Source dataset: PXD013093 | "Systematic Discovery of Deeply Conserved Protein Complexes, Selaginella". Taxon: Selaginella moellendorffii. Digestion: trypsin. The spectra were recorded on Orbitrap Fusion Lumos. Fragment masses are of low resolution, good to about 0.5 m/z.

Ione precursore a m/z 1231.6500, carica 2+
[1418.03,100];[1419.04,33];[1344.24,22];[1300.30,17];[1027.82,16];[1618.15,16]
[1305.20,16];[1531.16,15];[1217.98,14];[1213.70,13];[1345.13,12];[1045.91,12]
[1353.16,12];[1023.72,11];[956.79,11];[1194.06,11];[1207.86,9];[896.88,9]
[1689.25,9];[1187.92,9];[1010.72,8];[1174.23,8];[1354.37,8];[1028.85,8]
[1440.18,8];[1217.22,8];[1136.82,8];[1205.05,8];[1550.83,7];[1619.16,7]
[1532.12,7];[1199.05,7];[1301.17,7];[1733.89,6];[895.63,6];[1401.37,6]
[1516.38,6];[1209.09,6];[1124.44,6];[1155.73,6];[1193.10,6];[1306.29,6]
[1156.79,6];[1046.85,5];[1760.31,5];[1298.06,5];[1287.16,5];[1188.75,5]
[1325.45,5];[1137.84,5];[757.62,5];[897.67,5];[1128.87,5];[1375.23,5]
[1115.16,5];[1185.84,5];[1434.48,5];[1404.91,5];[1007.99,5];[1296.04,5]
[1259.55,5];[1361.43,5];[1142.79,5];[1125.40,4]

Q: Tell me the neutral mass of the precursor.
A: The value is 2461.285 Da, the product of (m/z − 1.00728) and 2.

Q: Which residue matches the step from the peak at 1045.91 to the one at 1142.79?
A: Difference 96.88, in line with proline (P) (residue mass 97.05).

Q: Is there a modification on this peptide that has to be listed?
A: The answer is no.

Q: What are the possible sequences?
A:
- NLSFIQAASLPLAIQTAQEGFDK [near certain, 99%]

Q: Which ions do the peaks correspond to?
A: 757.62 is b7-17, 895.63 is y8, 1023.72 is y9, 1027.82 is b10-18, 1045.91 is b10, 1046.85 is b10 iso1, 1136.82 is y10, 1137.84 is y10 iso1, 1142.79 is b11, 1207.86 is y11, 1418.03 is y13, 1419.04 is y13 iso1, 1440.18 is b14, 1531.16 is y14, 1532.12 is y14 iso1, 1618.15 is y15, 1619.16 is y15 iso1, 1689.25 is y16, 1760.31 is y17

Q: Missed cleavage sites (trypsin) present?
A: Zero missed sites.

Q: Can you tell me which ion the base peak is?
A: The ion observed at m/z 1418.03 is y13. It represents the last 13 residues (PLAIQTAQEGFDK), charge 1+.

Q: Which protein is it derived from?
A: Enoyl reductase (ER) domain-containing protein (SELMODRAFT_76590, D8QS05), residues 133 to 155; the same sequence is also encoded elsewhere (other genes: 1).

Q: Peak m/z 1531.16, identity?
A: The peak at m/z 1531.16 is assigned to y14, which represents the last 14 residues (LPLAIQTAQEGFDK), charge 1+.